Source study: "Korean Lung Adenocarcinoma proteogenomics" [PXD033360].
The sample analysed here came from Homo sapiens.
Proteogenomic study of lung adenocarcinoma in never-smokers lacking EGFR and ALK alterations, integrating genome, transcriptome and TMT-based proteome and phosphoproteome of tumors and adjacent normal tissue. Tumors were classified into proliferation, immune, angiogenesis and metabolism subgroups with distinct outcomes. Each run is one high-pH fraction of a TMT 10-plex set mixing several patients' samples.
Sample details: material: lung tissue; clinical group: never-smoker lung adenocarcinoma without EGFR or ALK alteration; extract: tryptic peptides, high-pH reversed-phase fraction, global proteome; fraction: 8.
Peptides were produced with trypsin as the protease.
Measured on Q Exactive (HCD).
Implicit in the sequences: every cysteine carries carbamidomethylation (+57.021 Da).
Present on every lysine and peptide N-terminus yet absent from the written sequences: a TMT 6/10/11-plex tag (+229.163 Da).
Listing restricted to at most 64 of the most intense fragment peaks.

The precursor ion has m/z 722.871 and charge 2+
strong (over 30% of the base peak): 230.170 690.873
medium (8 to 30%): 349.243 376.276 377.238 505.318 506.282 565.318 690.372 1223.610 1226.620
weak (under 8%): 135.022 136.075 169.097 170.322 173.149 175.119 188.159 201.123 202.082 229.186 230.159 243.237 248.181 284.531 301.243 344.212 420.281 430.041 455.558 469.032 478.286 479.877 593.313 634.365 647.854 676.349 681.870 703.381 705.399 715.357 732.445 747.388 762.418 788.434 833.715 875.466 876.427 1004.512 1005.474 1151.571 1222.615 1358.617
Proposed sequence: FESM[Oxidation]AEEK
Certainty: 0.99
Next best: none close
Modified residues: oxidation on M4
Elemental formula: C57[13C]8H103N11[15N]2O21S
Calculated mass: 1443.7321 Da
Intensity explained: 69%
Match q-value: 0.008
Protein match: Hematopoietic lineage cell-specific protein (HCLS1, P14317)
Protein positions: 242-249
Precursor neutral mass: 1443.727 Da
Stretches of unproven order: none
Fragment matches: 690.873: parent-CH4SO(2+), 230.170: cleaved tag, 376.276: y1, 505.318: y2, 506.282: b2, 377.238: b1, 349.243: a1, 565.318: a3, 875.466: y6-CH4SO, 478.286: a2, 876.427: b6-CH4SO, 1004.512: y7-CH4SO, 593.313: b3, 634.365: y3, 1005.474: b7-CH4SO, 788.434: y5-CH4SO, 705.399: y4, 747.388: b5-CH4SO, 676.349: b4-CH4SO